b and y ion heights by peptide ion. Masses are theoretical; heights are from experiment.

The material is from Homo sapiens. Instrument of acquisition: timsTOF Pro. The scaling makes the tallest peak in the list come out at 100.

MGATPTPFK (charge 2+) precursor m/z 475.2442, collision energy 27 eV
#1 (260.106,36) = b3
#2 (294.181,80) = y2
#3 (361.154,37) = b4
#4 (391.234,100) = y3
#5 (492.282,31) = y4
#6 (559.254,89) = b6
#7 (589.334,99) = y5
#8 (690.382,43) = y6
#9 (761.419,25) = y7
#10 (818.441,72) = y8

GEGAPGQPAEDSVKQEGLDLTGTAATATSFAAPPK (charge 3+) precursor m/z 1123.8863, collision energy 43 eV
#1 (315.130,40) = b4
#2 (341.218,100) = y3
#3 (469.204,59) = b6
#4 (483.293,78) = y5
#5 (597.263,100) = b7
#6 (717.393,54) = y7
#7 (810.417,46) = y17^2
#8 (818.441,31) = y8
#9 (875.916,7) = b18^2
#10 (889.478,40) = y9
#11 (894.395,19) = b10
#12 (989.971,68) = b20^2
#13 (990.525,60) = y10
#14 (1040.495,61) = b21^2
#15 (1061.563,16) = y11
#16 (1088.068,79) = y22^2
#17 (1119.530,45) = b23^2
#18 (1132.600,40) = y12
#19 (1155.048,44) = b24^2
#20 (1190.567,99) = b25^2
#21 (1233.647,67) = y13
#22 (1241.091,34) = b26^2
#23 (1387.198,66) = y28^2
#24 (1580.719,36) = b16

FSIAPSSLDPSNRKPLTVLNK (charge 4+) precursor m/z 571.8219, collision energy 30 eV
#1 (235.108,25) = b2
#2 (261.156,41) = y2
#3 (348.192,30) = b3
#4 (374.240,36) = y3
#5 (419.229,51) = b4
#6 (473.308,50) = y4
#7 (574.356,40) = y5
#8 (603.314,42) = b6
#9 (683.912,73) = y12^2
#10 (687.440,23) = y6
#11 (690.346,48) = b7
#12 (741.425,41) = y13^2
#13 (784.493,31) = y7
#14 (797.967,29) = y14^2
#15 (803.430,19) = b8
#16 (841.483,35) = y15^2
#17 (884.999,100) = y16^2
#18 (933.526,53) = y17^2
#19 (969.044,41) = y18^2

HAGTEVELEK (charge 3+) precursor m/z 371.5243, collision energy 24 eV
#1 (209.103,88) = b2
#2 (276.155,18) = y2
#3 (367.172,75) = b4
#4 (389.239,8) = y3
#5 (496.215,100) = b5
#6 (518.282,58) = y4
#7 (595.283,81) = b6
#8 (617.350,69) = y5

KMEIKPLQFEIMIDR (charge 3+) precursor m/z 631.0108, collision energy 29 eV
#1 (389.185,61) = b3
#2 (484.784,80) = b8^2
#3 (534.270,42) = y4
#4 (631.334,100) = y10^2
#5 (647.354,64) = y5
#6 (679.381,71) = b11^2
#7 (695.382,35) = y11^2
#8 (776.397,7) = y6
#9 (816.445,34) = y13^2
#10 (923.466,44) = y7
#11 (1115.628,6) = b9